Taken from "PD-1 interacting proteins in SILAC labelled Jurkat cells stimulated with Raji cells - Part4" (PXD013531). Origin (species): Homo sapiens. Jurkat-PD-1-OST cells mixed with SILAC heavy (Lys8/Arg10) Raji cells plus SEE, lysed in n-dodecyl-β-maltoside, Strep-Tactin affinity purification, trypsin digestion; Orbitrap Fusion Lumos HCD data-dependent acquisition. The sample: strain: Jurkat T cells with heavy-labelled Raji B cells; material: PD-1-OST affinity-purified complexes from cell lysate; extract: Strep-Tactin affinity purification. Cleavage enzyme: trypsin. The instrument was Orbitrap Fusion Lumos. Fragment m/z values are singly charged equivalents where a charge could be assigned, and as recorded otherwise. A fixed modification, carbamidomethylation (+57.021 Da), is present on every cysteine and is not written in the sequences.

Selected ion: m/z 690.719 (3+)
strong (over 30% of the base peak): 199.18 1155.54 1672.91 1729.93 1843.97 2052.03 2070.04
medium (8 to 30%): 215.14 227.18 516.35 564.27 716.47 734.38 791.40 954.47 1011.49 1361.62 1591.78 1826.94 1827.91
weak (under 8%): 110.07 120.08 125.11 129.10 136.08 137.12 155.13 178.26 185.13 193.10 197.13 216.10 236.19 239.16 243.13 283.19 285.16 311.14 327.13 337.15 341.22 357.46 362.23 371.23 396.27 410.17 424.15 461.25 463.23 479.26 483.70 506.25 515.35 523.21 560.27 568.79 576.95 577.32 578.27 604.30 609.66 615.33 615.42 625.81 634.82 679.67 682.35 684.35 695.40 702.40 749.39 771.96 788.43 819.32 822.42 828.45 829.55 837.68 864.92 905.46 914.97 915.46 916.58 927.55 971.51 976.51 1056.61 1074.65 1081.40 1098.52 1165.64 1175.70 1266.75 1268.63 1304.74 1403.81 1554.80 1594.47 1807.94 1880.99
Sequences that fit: {"LLNGPGDVETGTSITVPQK[Label:13C(6)15N(2)]K[Label:13C(6)15N(2)]": "99%"}
Mods: a heavy SILAC label on K19 and a heavy SILAC label on K20 | Molecular formula: C77[13C]12H152N20[15N]4O31 | Theoretical neutral mass: 2069.1339 Da | Organism: Homo sapiens | Residues the ladder does not order: G6-D7, G11-T12, P17-K19
Fragment assignments:
y1: 155.13
y4: 516.35
y5: 615.42
y6: 716.47
y7: 829.55
y8: 916.58
y10: 1074.65
y11: 1175.70
y12: 1304.74
y13: 1403.81
y13 2+: 702.40
y15 2+: 788.43
y16: 1672.91
y17: 1729.93
y18: 1843.97
y18 3+: 615.33
b2: 227.18
b3: 341.22
b16: 1554.80
y1-H2O: 137.12
y16-NH3 2+: 828.45
y18-NH3: 1826.94
a2: 199.18
int(VP): 197.13
int(IT): 215.14
int(LNG): 285.16
int(GPGD): 327.13
int(PQK[Label:13C(6)15N(2)]): 362.23